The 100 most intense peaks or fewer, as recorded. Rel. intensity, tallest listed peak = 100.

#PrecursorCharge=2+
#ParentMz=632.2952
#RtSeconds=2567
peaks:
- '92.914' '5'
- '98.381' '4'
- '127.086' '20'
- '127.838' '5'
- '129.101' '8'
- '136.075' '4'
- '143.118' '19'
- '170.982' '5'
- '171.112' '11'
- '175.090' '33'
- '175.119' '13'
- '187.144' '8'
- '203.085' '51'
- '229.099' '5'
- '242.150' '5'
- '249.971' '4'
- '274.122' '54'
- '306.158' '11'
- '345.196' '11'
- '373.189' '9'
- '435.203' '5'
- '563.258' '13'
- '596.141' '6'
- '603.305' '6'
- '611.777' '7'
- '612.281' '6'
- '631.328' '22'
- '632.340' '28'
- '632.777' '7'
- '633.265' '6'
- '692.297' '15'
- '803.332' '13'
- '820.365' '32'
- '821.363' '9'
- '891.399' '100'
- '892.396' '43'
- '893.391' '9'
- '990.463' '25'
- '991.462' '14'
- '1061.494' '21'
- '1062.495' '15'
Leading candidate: AMAVAQEQEMR, 99%
PTMs: none; Formula: C50H86N16O18S2; Calculated mass: 1262.5747 Da; Bonds covered: 9 of 10; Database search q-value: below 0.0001; Taxon: Bacillus atrophaeus
Identified fragments: 175.119: y(1) +R | 306.158: y(2) +M | 435.203: y(3) +E | 563.258: y(4) +Q | 692.297: y(5) +E | 820.365: y(6) +Q | 891.399: y(7) +A | 990.463: y(8) +V | 1061.494: y(9) +A | 203.085: b(2) +AM | 274.122: b(3) +A | 373.189: b(4) +V | 803.332: y(6)-NH3 | 175.090: a(2) | 345.196: a(4) | 143.118: internal-AV-CO | 171.112: internal-AV | 242.150: internal-AVA | 821.363: y(6) M+1 | 892.396: y(7) M+1 | 991.462: y(8) M+1 | 1062.495: y(9) M+1

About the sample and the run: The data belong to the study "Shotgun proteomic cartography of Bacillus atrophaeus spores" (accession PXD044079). Derived from Bacillus atrophaeus ATCC 9372. Cleaved with trypsin. The spectra were recorded on Q Exactive HF.